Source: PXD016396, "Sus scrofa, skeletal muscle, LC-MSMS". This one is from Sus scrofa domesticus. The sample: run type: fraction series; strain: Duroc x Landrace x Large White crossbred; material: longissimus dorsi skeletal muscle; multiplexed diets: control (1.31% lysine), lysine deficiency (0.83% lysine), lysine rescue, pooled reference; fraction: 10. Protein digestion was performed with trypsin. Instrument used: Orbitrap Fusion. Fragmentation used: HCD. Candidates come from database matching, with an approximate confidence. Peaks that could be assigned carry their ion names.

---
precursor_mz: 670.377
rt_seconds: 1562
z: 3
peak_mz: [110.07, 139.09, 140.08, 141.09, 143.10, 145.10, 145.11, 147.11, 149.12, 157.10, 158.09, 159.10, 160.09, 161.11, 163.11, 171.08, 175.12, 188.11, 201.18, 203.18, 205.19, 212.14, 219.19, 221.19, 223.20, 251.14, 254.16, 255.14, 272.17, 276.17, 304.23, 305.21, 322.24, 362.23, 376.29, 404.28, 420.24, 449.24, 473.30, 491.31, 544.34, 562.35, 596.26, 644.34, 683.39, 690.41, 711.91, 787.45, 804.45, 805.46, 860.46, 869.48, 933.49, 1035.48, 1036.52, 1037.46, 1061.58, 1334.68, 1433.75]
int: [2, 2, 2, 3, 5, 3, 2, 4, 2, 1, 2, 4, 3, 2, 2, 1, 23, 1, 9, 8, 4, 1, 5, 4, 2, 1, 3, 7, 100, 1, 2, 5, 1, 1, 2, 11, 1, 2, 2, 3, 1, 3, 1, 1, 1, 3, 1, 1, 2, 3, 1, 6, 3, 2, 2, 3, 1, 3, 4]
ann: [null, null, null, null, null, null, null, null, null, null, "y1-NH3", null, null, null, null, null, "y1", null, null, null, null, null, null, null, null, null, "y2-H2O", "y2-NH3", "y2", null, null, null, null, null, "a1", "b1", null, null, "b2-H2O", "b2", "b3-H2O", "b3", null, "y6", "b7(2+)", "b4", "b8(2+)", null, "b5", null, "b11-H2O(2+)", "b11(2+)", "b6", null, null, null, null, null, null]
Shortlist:
1. (itraq8)-VSAQNEK(itraq8)GISDPR	confident
PTMs: an iTRAQ 8-plex tag on the N-terminus and an iTRAQ 8-plex tag on K7 | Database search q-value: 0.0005 | Observed mass: 2008.109 Da